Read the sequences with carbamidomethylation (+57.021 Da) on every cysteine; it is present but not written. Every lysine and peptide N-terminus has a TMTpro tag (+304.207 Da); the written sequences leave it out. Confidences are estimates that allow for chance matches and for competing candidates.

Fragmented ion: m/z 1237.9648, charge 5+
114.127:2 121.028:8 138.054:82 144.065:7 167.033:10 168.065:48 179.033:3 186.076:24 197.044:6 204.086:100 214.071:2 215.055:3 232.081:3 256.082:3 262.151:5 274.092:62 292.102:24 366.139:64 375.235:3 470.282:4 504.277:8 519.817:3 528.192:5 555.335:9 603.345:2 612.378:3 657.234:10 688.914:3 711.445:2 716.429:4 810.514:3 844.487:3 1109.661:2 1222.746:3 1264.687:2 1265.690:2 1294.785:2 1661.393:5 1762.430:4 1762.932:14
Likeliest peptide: unidentified
Observed mass: 6184.788 Da

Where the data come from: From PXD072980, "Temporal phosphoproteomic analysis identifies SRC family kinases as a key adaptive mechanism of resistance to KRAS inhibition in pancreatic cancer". Biological source: Homo sapiens. Sample details: strain: SW1990; material: pancreatic cancer cells. Digestion enzyme: trypsin. Peptides were fragmented with HCD and the spectra were recorded on Orbitrap Exploris 480.